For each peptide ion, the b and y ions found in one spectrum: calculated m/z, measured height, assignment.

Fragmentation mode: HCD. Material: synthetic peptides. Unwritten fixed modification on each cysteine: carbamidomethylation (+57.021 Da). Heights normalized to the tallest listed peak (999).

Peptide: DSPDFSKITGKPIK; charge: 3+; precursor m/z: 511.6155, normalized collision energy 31
```text
147.1128 ... 123 y1
203.0663 ... 255 b2
260.1969 ... 19 y2
271.6867 ... 3 y5++
322.2105 ... 50 y6++
357.2496 ... 182 y3
378.7525 ... 44 y7++
442.8000 ... 26 y8++
485.3446 ... 14 y4
486.3160 ... 70 y9++
542.3661 ... 86 y5
559.8502 ... 243 y10++
562.2144 ... 5 b5
617.3637 ... 329 y11++
643.4138 ... 198 y6
665.8901 ... 999 y12++
693.8668 ... 5 b13++
709.4061 ... 19 y13++
756.4978 ... 78 y7
777.3414 ... 4 b7
884.5928 ... 14 y8
890.4254 ... 6 b8
971.6248 ... 20 y9
1118.6932 ... 12 y10
1233.7201 ... 6 y11
```

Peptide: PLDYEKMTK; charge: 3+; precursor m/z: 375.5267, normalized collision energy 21
```text
147.1128 ... 120 y1
211.1441 ... 94 b2
248.1605 ... 103 y2
254.1516 ... 76 y4++
326.1711 ... 292 b3
379.2010 ... 257 y3
400.2046 ... 409 y6++
439.2098 ... 29 b7++
457.7180 ... 499 y7++
489.2344 ... 160 b4
489.7337 ... 90 b8++
507.2959 ... 164 y4
514.2601 ... 999 y8++
618.2770 ... 113 b5
636.3385 ... 109 y5
746.3719 ... 25 b6
799.4019 ... 136 y6
914.4288 ... 98 y7
```

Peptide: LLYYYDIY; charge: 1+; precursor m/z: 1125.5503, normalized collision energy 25
```text
182.0812 ... 15 y1
227.1754 ... 243 b2
295.1652 ... 66 y2
390.2387 ... 719 b3
410.1922 ... 17 y3
553.3021 ... 403 b4
573.2555 ... 74 y4
716.3654 ... 170 b5
736.3188 ... 33 y5
831.3923 ... 999 b6
944.4764 ... 309 b7
```

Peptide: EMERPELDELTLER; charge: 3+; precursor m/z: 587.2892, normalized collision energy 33
```text
175.1190 ... 295 y1
259.6503 ... 22 y4++
261.0904 ... 19 b2
304.1616 ... 167 y2
316.1923 ... 16 y5++
417.2456 ... 320 y3
500.7238 ... 12 b8++
518.2933 ... 999 y4
546.2341 ... 32 b4
631.3774 ... 368 y5
685.8674 ... 64 y11++
750.3887 ... 206 y12++
760.4199 ... 209 y6
772.3294 ... 72 b6
815.9089 ... 48 y13++
875.4469 ... 179 y7
885.4135 ... 27 b7
988.5309 ... 30 y8
1000.4404 ... 94 b8
1117.5735 ... 13 y9
1129.4830 ... 89 b9
1214.6263 ... 19 y10
```

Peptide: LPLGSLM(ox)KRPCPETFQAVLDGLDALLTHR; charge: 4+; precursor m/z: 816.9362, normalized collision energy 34
```text
175.1190 ... 689 y1
211.1441 ... 841 b2
312.1779 ... 148 y2
324.2282 ... 195 b3
413.2256 ... 590 y3
413.2325 ... 590 y7++
526.3096 ... 609 y4
612.3408 ... 198 y11++
624.6551 ... 243 b16+++
639.3937 ... 246 y5
648.3341 ... 232 b17+++
697.3936 ... 144 y13++
710.4308 ... 441 y6
798.9155 ... 190 b14++
825.4577 ... 999 y7
872.4496 ... 421 b15++
936.4789 ... 748 b16++
951.5065 ... 190 b26+++
971.9975 ... 947 b17++
995.5632 ... 467 y9
1021.5317 ... 668 b18++
1110.5902 ... 864 y10
1223.6743 ... 516 y11
```

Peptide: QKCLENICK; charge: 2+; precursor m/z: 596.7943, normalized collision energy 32
```text
147.1128 ... 264 y1
257.1608 ... 49 b2
307.1435 ... 999 y2
417.1915 ... 82 b3
420.2275 ... 169 y3
443.7262 ... 15 b7++
468.7175 ... 34 y7++
523.7415 ... 19 b8++
530.2755 ... 15 b4
532.7650 ... 184 y8++
534.2704 ... 365 y4
659.3181 ... 13 b5
663.3130 ... 414 y5
773.3610 ... 24 b6
776.3971 ... 417 y6
886.4451 ... 25 b7
936.4277 ... 829 y7
1046.4757 ... 41 b8
1064.5227 ... 38 y8
```

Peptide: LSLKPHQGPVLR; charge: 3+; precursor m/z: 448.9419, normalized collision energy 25
```text
175.1190 ... 44 y1
201.1234 ... 159 b2
242.6657 ... 37 y4++
271.1765 ... 11 y5++
288.2030 ... 50 y2
314.2074 ... 3 b3
335.2057 ... 46 y6++
338.7107 ... 28 b6++
387.2714 ... 13 y3
402.7400 ... 130 b7++
403.7352 ... 65 y7++
431.2507 ... 83 b8++
442.3024 ... 6 b4
452.2616 ... 537 y8++
479.7771 ... 2 b9++
484.3242 ... 135 y4
516.3091 ... 216 y9++
529.3113 ... 14 b10++
539.3552 ... 2 b5
541.3456 ... 327 y5
572.8511 ... 461 y10++
585.8533 ... 8 b11++
616.3671 ... 999 y11++
669.4042 ... 106 y6
676.4141 ... 127 b6
804.4727 ... 2 b7
806.4631 ... 21 y7
861.4941 ... 6 b8
903.5159 ... 163 y8
1031.6108 ... 3 y9
1057.6152 ... 4 b10
```

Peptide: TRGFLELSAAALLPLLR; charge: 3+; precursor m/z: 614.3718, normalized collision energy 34
```text
158.0924 ... 53 b3++
175.1190 ... 337 y1
249.6736 ... 113 y4++
288.2030 ... 45 y2
306.2156 ... 67 y5++
401.2871 ... 58 y3
409.2320 ... 103 b7++
452.7480 ... 102 b8++
488.2665 ... 156 b9++
498.3398 ... 999 y4
523.7851 ... 149 b10++
559.3036 ... 90 b11++
575.3300 ... 93 b5
611.4239 ... 474 y5
704.3726 ... 272 b6
724.5080 ... 471 y6
795.5451 ... 420 y7
817.4567 ... 132 b7
866.5822 ... 228 y8
904.4887 ... 98 b8
937.6193 ... 52 y9
975.5258 ... 206 b9
1024.6514 ... 47 y10
1046.5629 ... 142 b10
1117.6000 ... 321 b11
1230.6841 ... 108 b12
```